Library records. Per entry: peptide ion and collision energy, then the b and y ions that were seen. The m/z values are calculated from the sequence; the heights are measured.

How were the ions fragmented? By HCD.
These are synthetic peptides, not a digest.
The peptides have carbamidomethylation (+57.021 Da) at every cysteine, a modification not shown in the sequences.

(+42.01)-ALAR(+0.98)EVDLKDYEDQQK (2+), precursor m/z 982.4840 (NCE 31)
(147.113,15) "y1",
(227.139,100) "b2",
(275.171,12) "y2",
(298.176,90) "b3",
(403.230,19) "y3",
(455.261,4) "b4",
(518.257,22) "y4",
(583.788,6) "y9(2+)",
(584.304,21) "b5",
(647.299,14) "y5",
(690.836,12) "y11(2+)",
(755.357,24) "y12(2+)",
(781.373,4) "b13(2+)",
(810.363,26) "y6",
(833.900,7) "y13(2+)",
(869.418,12) "y14(2+)",
(925.390,41) "y7",
(925.960,11) "y15(2+)",
(1053.485,33) "y8",
(1166.569,43) "y9",
(1281.596,55) "y10",
(1380.664,40) "y11",
(1509.707,36) "y12",
(1561.738,4) "b13"

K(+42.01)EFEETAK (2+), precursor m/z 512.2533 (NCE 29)
(147.113,21) "y1",
(218.150,4) "y2",
(300.155,19) "b2",
(319.198,6) "y3",
(447.224,4) "b3",
(448.240,5) "y4",
(577.283,6) "y5",
(724.351,41) "y6",
(853.394,100) "y7",
(877.394,3) "b7"